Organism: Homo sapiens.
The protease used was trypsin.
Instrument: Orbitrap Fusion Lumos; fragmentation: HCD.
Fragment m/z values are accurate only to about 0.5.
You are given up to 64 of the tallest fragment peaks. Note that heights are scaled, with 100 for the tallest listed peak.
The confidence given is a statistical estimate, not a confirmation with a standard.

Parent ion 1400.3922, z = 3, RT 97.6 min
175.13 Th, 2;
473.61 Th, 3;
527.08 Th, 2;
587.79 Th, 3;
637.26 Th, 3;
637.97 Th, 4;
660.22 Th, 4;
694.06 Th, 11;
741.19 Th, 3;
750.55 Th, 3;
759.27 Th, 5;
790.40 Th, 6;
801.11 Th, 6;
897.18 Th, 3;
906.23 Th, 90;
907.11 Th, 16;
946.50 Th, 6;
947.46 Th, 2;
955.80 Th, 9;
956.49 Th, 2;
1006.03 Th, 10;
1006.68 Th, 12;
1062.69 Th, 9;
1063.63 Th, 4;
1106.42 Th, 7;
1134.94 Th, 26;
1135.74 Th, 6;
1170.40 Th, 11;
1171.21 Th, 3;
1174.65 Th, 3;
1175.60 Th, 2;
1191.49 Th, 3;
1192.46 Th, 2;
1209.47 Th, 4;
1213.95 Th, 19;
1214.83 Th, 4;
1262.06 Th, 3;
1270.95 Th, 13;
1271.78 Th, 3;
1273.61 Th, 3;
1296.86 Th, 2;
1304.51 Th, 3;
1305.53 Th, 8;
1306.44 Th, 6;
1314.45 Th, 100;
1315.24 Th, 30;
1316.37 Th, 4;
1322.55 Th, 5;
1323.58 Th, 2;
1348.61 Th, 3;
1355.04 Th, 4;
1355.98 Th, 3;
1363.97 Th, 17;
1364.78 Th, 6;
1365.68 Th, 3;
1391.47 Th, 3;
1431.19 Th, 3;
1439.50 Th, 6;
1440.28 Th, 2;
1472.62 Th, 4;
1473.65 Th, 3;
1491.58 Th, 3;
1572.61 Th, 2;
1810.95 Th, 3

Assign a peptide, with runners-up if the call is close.
EASKEDVGTYELC(+47.98)VSNSAGSITVPITIIVLDRPGPPGPIR (0.90)

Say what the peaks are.
m/z 175.13: y(1)
m/z 587.79: y(11)²⁺
m/z 660.22: b(6)
m/z 694.06: y(13)²⁺
m/z 750.55: y(14)²⁺
m/z 759.27: b(7)
m/z 790.40: y(8)
m/z 801.11: y(15)²⁺
m/z 906.23: y(17)²⁺
m/z 946.50: y(9)
m/z 947.46: y(9) 13C
m/z 955.80: y(18)²⁺
m/z 1006.03: y(19)²⁺
m/z 1062.69: y(20)²⁺
m/z 1106.42: y(21)²⁺
m/z 1134.94: y(22)²⁺
m/z 1170.40: y(23)²⁺
m/z 1174.65: y(11)
m/z 1175.60: y(11) 13C
m/z 1191.49: b(11)-H2O
m/z 1209.47: b(11)
m/z 1213.95: y(24)²⁺
m/z 1270.95: y(25)²⁺
m/z 1273.61: y(12)
m/z 1305.53: b(12)-NH3 or y(26)-H2O²⁺
m/z 1314.45: y(26)²⁺
m/z 1322.55: b(12)
m/z 1323.58: b(12) 13C
m/z 1363.97: y(27)²⁺
m/z 1439.50: y(28)²⁺
m/z 1572.61: b(14)
m/z 1810.95: y(17)

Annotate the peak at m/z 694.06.
The ion at m/z 694.06 is y(13)²⁺, corresponding to the last 13 residues (IVLDRPGPPGPIR), charge 2+.